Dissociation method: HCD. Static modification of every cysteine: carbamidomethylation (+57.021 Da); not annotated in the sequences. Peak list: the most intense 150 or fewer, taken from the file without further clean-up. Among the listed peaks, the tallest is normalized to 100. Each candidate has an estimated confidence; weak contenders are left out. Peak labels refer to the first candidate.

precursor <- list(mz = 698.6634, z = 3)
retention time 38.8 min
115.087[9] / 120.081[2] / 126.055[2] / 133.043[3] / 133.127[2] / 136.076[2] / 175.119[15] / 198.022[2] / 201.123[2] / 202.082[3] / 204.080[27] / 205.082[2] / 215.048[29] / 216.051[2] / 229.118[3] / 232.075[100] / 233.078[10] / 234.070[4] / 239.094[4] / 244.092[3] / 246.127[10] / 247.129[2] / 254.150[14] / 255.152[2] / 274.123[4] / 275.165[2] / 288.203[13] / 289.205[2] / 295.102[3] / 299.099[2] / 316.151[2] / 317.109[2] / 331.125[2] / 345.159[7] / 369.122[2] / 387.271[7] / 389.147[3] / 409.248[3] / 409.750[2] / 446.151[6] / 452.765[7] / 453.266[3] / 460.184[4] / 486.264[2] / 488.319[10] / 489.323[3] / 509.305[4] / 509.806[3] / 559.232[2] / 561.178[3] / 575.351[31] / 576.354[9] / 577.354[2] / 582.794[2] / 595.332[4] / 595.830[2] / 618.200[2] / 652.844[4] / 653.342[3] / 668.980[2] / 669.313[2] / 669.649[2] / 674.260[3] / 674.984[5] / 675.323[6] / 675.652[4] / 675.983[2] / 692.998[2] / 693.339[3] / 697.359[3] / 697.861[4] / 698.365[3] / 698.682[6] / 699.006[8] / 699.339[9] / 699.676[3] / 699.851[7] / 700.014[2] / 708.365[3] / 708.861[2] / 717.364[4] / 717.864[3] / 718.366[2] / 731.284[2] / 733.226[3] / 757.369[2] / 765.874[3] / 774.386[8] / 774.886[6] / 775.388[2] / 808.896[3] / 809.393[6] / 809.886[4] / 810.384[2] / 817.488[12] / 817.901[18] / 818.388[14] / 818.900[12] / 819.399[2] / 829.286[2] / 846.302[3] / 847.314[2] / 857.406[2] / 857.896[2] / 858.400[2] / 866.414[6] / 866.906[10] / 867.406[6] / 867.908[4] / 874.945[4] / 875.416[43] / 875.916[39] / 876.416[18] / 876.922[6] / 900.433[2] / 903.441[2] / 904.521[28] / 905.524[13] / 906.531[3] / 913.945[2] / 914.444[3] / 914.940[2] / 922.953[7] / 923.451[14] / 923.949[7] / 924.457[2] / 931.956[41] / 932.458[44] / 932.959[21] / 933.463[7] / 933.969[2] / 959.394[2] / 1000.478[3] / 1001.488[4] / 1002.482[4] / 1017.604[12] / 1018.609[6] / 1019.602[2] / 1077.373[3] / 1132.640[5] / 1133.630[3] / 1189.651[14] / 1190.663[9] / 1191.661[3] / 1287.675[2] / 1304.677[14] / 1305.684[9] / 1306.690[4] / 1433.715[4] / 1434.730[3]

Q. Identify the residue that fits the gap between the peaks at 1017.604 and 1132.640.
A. The gap equals 115.036 and corresponds to aspartate (D), which has a residue mass of 115.027.

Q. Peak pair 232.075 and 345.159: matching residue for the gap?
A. The gap is 113.084, which matches leucine or isoleucine (L/I), residue mass 113.084.

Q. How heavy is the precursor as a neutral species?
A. Multiplying (m/z − 1.00728) by 3 gives a neutral mass of 2092.968 Da.

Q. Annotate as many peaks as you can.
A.
m/z 232.075: b(2)
m/z 932.458: y(17)++ M+1
m/z 875.416: y(16)++
m/z 931.956: y(17)++
m/z 875.916: y(16)++ M+1
m/z 904.521: y(8)
m/z 204.080: a(2)
m/z 932.959: y(17)++ M+2
m/z 876.416: y(16)++ M+2
m/z 817.901: y(15)++
m/z 1189.651: y(11)
m/z 1304.677: y(12)
m/z 923.451: y(17)-NH3++
m/z 905.524: y(8) M+1
m/z 817.488: y(7)
m/z 1017.604: y(9)
m/z 866.906: y(16)-NH3++
m/z 233.078: b(2) M+1
m/z 246.127: CI-CO internal
m/z 1190.663: y(11) M+1
m/z 1305.684: y(12) M+1
m/z 774.386: y(14)++
m/z 923.949: y(17)-NH3++ M+1
m/z 922.953: y(17)-H2O++
m/z 345.159: b(3)
m/z 452.765: y(8)++
m/z 933.463: y(17)++ M+3
m/z 1018.609: y(9) M+1
m/z 866.414: y(16)-H2O++
m/z 446.151: DSNE internal
m/z 774.886: y(14)++ M+1
m/z 867.406: y(16)-NH3++ M+1
m/z 876.922: y(16)++ M+3
m/z 809.393: y(15)-NH3++
m/z 675.323: y(18)+++ M+1
m/z 674.984: y(18)+++
m/z 1132.640: y(10)
m/z 717.364: y(13)++
m/z 1433.715: y(13)
m/z 1306.690: y(12) M+2
m/z 867.908: y(16)-NH3++ M+2
m/z 595.332: y(11)++
m/z 509.305: y(9)++
m/z 274.123: CI internal
m/z 652.844: y(12)++
m/z 460.184: b(4)
m/z 675.652: y(18)+++ M+2
m/z 389.147: CID internal
m/z 244.092: NE internal
m/z 409.248: y(7)++
m/z 1434.730: y(13) M+1
m/z 229.118: ID internal
m/z 717.864: y(13)++ M+1
m/z 906.531: y(8) M+2
m/z 653.342: y(12)++ M+1
m/z 1191.661: y(11) M+2
m/z 202.082: SN internal
m/z 1077.373: b(10)
m/z 453.266: y(8)++ M+1
m/z 133.043: imm(C(cam))
m/z 765.874: y(14)-NH3++
m/z 708.365: y(13)-H2O++
m/z 509.806: y(9)++ M+1
m/z 808.896: y(15)-H2O++
m/z 595.830: y(11)++ M+1
m/z 205.082: a(2) M+1
m/z 924.457: y(17)-NH3++ M+2
m/z 708.861: y(13)-H2O++ M+1
m/z 775.388: y(14)++ M+2
m/z 331.125: SNE internal
m/z 675.983: y(18)+++ M+3
m/z 201.123: LS internal
m/z 317.109: DSN internal
m/z 316.151: IDS internal
m/z 299.099: DSN-H2O internal
m/z 409.750: y(7)++ M+1
m/z 718.366: y(13)++ M+2
m/z 247.129: CI-CO internal M+1

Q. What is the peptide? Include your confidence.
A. ACIDSNEDGDLSKSTVLRN
Confidence: near certain, 99%